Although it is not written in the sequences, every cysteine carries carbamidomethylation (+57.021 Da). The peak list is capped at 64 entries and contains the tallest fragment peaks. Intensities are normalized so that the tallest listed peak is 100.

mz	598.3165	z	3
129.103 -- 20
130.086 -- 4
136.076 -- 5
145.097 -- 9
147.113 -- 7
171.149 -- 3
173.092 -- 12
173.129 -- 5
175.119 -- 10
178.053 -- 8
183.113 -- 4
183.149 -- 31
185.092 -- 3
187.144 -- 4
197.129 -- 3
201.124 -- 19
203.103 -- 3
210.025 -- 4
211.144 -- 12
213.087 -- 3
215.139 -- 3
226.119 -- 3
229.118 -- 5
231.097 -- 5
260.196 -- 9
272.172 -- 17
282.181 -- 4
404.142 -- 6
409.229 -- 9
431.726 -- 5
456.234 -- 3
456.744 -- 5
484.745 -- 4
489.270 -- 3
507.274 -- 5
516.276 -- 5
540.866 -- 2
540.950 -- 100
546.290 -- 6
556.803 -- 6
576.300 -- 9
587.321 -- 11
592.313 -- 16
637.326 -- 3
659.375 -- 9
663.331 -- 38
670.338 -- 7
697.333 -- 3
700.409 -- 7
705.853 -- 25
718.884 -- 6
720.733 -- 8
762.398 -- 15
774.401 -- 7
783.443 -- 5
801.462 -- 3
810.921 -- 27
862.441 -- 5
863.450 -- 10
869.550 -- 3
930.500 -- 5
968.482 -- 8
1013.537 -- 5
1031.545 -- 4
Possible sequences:
1. KMVDILTETVSSNDLK [confident]
Mods: none | Formula: C76H133N19O28S | Monoisotopic mass: 1791.9288 Da | Precursor mass error: -0.6 ppm | Matched intensity: 33% | From protein: Small ribosomal subunit protein eS1 (rps3a, Q54ZW5) | Protein positions: 166-181 | Protein's organism: Dictyostelium discoideum
Annotated peaks:
m/z 129.103: y1-H2O+
m/z 130.086: y1-NH3+
m/z 147.113: y1+
m/z 260.196: y2+
m/z 404.142: int. SSND
m/z 456.234: b4-H2O+
m/z 456.744: b8-H2O++
m/z 489.270: y4+
m/z 507.274: b9-H2O++
m/z 516.276: b9++
m/z 556.803: b10-H2O++
m/z 576.300: y5+
m/z 587.321: b5+
m/z 592.313: prec-H2O+++
m/z 663.331: y6+
m/z 700.409: b6+
m/z 762.398: y7+
m/z 783.443: b7-H2O+
m/z 801.462: b7+
m/z 863.450: y8+
m/z 930.500: b8+
m/z 1013.537: b9-H2O+
m/z 1031.545: b9+

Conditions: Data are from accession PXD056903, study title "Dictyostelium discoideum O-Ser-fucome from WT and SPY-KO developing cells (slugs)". Sampled organism(s): Dictyostelium discoideum. Recorded for this sample: strain: AX3; genotype: wild type; treatment: immunoprecipitation with anti-O-Ser-fucose antibody; extract: anti-FOS immunoprecipitate. The digesting enzyme was trypsin. MS/MS on Q Exactive Plus, fragmentation by HCD.